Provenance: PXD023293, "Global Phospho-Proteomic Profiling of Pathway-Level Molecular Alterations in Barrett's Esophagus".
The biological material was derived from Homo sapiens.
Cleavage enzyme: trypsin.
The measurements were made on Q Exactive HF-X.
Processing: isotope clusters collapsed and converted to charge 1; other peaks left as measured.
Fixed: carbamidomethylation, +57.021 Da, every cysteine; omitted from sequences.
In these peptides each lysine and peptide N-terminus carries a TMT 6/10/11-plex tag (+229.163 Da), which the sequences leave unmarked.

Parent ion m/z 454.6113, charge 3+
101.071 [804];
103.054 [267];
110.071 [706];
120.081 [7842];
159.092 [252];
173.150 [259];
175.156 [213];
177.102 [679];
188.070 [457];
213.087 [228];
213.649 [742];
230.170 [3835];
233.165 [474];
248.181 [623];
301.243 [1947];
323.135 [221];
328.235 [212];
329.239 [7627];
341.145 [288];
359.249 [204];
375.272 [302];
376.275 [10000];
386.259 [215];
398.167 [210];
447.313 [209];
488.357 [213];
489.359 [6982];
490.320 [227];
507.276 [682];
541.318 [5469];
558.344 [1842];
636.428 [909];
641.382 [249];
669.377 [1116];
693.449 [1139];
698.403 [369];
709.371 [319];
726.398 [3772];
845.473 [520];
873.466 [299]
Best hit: VPDQGFIK
Confidence: 0.99
PTMs: only the fixed ones
Calculated mass: 1360.8120 Da
Mass error: +0.0 ppm
Explained intensity: 86%
Bonds covered: 6 of 7
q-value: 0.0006
Protein match: Small proline-rich protein 3 (SPRR3, Q9UBC9)
Organism: Homo sapiens
Precursor neutral mass: 1360.812 Da
Fragment ions:
| m/z | ion |
|---|---|
| 101.071 | imm(Q) |
| 120.081 | imm(F) |
| 213.087 | internal-PD |
| 230.170 | cleaved tag |
| 301.243 | a1 |
| 329.239 | b1 |
| 341.145 | internal-PDQ |
| 359.249 | y1-NH3 |
| 376.275 | y1 |
| 398.167 | internal-PDQG |
| 489.359 | y2 |
| 541.318 | b3 |
| 636.428 | y3 |
| 641.382 | a4 |
| 669.377 | b4 |
| 693.449 | y4 |
| 698.403 | a5 |
| 709.371 | b5-NH3 |
| 726.398 | b5 |
| 845.473 | a6 |
| 873.466 | b6 |